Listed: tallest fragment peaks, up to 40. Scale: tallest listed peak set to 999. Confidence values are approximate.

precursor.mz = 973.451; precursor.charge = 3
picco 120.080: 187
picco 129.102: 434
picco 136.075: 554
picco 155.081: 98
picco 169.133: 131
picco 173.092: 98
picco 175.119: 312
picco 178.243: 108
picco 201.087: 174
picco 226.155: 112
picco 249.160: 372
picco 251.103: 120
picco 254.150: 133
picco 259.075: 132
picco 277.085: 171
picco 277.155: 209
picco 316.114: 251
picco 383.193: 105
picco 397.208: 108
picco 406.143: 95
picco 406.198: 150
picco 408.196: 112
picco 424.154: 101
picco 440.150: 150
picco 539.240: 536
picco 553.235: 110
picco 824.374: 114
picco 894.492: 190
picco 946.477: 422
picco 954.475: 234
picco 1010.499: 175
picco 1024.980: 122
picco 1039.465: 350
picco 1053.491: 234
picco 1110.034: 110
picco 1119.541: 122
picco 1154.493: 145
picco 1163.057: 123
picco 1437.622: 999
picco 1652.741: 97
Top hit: LYEM(+15.99)FLGPVEASKPWDTNGIDGC(+57.02)FR (almost certain, 99%)
Mods: oxidation on M4 and carbamidomethylation on C23; Calculated monoisotopic mass: 2917.3415 Da; Explained intensity: 73%; Backbone bonds with an ion: 13 of 24; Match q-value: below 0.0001; Organism: Prevotella intermedia; Residues whose order the peaks leave open: L1-Y2, P8-A11, S12-K13, P14-W15, T17-N18, G19-D21, G22-F24
Assignments:
120.080	immonium F
136.075	immonium Y
155.081	int GP
173.092	int EA-CO
175.119	y1
201.087	int EA
226.155	int KP
249.160	a2
254.150	int GPV
259.075	int EM(+15.99)-H2O
277.085	int EM(+15.99)
277.155	b2
383.193	int GPVE
397.208	int PVEA
406.143	int EM(+15.99)F-H2O
406.198	b3
408.196	int M(+15.99)FL
424.154	int EM(+15.99)F
440.150	int YEM(+15.99)
539.240	y4
553.235	b4
824.374	y7
1024.980	y18^2
1039.465	y9
1053.491	y19^2
1110.034	y20^2
1154.493	y10
1437.622	y12
1652.741	y14

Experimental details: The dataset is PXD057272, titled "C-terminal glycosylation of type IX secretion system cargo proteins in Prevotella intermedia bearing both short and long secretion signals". The sample is from Prevotella intermedia ATCC 25611 = DSM 20706. Recorded for this sample: strain: ATCC 25611; medium: brain-heart infusion and tryptic soy broth with hemin, vitamin K and cysteine; time: 24 h growth. The protease used was trypsin. Acquisition instrument: Orbitrap Fusion Lumos.